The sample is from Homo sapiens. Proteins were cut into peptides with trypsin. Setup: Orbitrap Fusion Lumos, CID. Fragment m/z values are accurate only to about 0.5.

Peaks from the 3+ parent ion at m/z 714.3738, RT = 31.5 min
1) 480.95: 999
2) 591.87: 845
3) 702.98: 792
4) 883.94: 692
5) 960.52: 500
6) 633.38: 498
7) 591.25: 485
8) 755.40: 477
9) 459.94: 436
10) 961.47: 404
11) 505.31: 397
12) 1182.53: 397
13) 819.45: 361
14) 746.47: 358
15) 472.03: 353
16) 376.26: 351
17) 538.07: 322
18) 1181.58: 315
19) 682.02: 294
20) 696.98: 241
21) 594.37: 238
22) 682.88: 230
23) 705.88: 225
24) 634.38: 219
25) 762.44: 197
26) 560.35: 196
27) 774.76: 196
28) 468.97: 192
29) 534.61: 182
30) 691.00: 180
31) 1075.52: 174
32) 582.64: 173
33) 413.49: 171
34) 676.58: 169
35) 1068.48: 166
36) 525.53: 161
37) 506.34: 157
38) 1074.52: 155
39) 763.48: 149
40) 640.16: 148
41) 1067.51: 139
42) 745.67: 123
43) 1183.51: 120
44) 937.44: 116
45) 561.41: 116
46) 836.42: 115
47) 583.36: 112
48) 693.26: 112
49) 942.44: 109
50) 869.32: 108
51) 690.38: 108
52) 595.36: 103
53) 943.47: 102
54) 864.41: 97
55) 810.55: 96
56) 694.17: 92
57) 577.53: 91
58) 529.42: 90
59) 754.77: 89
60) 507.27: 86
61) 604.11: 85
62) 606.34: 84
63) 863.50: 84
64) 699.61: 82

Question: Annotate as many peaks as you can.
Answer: 376.26 is y1, 505.31 is y2, 633.38 is y3, 762.44 is y4, 863.50 is y5, 960.52 is y6, 480.95 is y6++, 1074.52 is y7, 538.07 is y7++, 594.37 is b3, 468.97 is b7++, 1067.51 is b8, 534.61 is b8++, 1181.58 is b9, 591.25 is b9++, 640.16 is b10++, 690.38 is b11++, 459.94 is b7-H2O++, 506.34 is y2 isotope, 595.36 is b3 isotope, 634.38 is y3 isotope

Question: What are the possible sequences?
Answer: [+229.1629]-HLNPSGTMNPTEQEK[+229.1629] (very high, 99%)

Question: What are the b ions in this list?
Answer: b3, b7, b8, b9, b10 and b11.

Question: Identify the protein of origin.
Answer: Ninein (NIN, Q8N4C6), residues 1891 to 1905.

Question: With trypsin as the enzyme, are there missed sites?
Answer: No missed sites.

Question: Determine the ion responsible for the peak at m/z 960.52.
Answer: For m/z 960.52, the assignment is y6: the last 6 residues (PTEQEK), charge 1+.